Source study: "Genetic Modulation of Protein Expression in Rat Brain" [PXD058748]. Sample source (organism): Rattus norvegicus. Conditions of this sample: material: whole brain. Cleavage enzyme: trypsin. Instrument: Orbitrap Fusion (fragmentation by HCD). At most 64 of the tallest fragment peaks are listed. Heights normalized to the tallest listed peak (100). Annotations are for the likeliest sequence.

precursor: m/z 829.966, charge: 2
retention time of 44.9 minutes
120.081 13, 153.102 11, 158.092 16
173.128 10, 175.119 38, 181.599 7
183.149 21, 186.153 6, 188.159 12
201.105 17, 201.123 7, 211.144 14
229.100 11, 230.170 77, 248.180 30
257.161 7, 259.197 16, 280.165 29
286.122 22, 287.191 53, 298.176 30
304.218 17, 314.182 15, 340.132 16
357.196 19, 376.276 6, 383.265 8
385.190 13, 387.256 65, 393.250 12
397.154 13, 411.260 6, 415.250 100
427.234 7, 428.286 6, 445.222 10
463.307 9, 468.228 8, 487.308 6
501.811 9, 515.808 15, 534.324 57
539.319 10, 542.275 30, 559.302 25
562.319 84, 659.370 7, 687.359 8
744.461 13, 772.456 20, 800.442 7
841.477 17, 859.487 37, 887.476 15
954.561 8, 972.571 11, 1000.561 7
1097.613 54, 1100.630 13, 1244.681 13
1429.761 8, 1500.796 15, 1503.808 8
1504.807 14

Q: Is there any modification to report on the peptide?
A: Yes, it is modified: a TMT 6/10/11-plex tag on the N-terminus.

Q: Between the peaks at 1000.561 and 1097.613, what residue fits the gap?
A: The separation is 97.052, consistent with proline (P) at residue mass 97.053.

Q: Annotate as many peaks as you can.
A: 175.119 = y1 | 559.302 = y5 | 687.359 = y6 | 800.442 = y7 | 887.476 = y8 | 1000.561 = y9 | 1097.613 = y10 | 1244.681 = y11 | 287.191 = b1 | 415.250 = b2 | 562.319 = b3 | 659.370 = b4 | 772.456 = b5 | 859.487 = b6 | 972.571 = b7 | 1100.630 = b8 | 158.092 = y1-NH3 | 257.161 = y2-NH3 | 314.182 = y3-NH3 | 445.222 = y4-NH3 | 542.275 = y5-NH3 | 841.477 = b6-H2O | 954.561 = b7-H2O | 259.197 = a1 | 387.256 = a2 | 534.324 = a3 | 744.461 = a5 | 173.128 = internal-LS-CO | 183.149 = internal-PL-CO | 201.105 = internal-PM-CO | 201.123 = internal-LS | 211.144 = internal-PL | 229.100 = internal-PM | 280.165 = internal-PLS-H2O | 286.122 = internal-PMG | 298.176 = internal-PLS | 385.190 = internal-PMGV | 411.260 = internal-PLSI | 539.319 = internal-PLSIQ | 120.081 = imm(F) | 230.170 = whole tag

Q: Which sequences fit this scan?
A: [TMT6plex]-GQFPLSIQPMGVR
Certainty: 99%

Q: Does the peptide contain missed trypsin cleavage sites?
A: The peptide contains none.

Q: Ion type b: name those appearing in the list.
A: b1, b2, b3, b4, b5, b6, b7 and b8.

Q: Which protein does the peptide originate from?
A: Ceruloplasmin (Cp, P13635), residues 468 to 480.